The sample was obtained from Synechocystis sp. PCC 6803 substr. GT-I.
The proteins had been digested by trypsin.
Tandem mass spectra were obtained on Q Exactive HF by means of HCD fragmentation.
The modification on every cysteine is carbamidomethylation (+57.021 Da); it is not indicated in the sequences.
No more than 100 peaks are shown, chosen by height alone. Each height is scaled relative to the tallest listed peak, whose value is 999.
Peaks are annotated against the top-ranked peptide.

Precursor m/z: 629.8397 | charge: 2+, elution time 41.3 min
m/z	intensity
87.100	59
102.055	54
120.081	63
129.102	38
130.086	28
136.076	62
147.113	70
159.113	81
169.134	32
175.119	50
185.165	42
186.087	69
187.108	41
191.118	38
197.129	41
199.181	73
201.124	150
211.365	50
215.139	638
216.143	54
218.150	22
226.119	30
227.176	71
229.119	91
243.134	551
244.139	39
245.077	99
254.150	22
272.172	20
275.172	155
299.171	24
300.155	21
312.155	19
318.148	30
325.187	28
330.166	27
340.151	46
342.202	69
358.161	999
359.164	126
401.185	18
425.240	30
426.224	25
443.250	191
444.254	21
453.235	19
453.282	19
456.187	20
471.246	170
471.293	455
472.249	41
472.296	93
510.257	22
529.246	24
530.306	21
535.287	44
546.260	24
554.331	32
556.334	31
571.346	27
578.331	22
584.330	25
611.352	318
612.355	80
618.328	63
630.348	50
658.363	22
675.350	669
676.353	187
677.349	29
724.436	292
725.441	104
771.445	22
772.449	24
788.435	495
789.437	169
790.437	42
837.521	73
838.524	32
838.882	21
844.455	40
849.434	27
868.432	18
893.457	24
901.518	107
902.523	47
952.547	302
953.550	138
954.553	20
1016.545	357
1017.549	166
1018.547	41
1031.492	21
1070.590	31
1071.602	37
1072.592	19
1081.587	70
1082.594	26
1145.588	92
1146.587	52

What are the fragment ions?
E immonium 102.055, y(1)-18 129.102, y(1)-17 130.086, y(1) 147.113, int PV-28 169.134, int PV 197.129, int IL-28 199.181, y(2)-17 201.124, a(2) 215.139, a(2) M+1 216.143, y(2) 218.150, int IL 227.176, int DI 229.119, b(2) 243.134, b(2) M+1 244.139, int ED 245.077, int PVG 254.150, y(3) 275.172, int LGM[+15.9949] 318.148, int PVGA 325.187, a(3) 330.166, b(3)-18 340.151, int DIL 342.202, b(3) 358.161, b(3) M+1 359.164, int GM[+15.9949]PV 401.185, a(4) 443.250, a(4) M+1 444.254, b(4)-18 453.235, b(4) 471.246, y(5) 471.293, b(4) M+1 472.249, y(5) M+1 472.296, y(6)-64 554.331, a(5) 556.334, b(5) 584.330, y(7)-64 611.352, y(7)-64 M+1 612.355, y(6) 618.328, y(7) 675.350, y(7) M+1 676.353, y(8)-64 724.436, y(8)-64 M+1 725.441, y(8) 788.435, y(8) M+1 789.437, y(8) M+2 790.437, y(9)-64 837.521, y(9)-64 M+1 838.524, y(9) 901.518, y(9) M+1 902.523, y(10)-64 952.547, y(10)-64 M+1 953.550, y(10)-64 M+2 954.553, y(10) 1016.545, y(10) M+1 1017.549, y(10) M+2 1018.547, y(11)-64 1081.587, y(11)-64 M+1 1082.594, y(11) 1145.588, y(11) M+1 1146.587

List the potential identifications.
#1 IEDILGM[+15.9949]PVGAK - confident

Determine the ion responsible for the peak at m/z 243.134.
m/z 243.134: b(2), the first 2 residues (IE), charge 1+.

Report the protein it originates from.
Aconitate hydratase B (acnB, P74582), residues 857 to 868.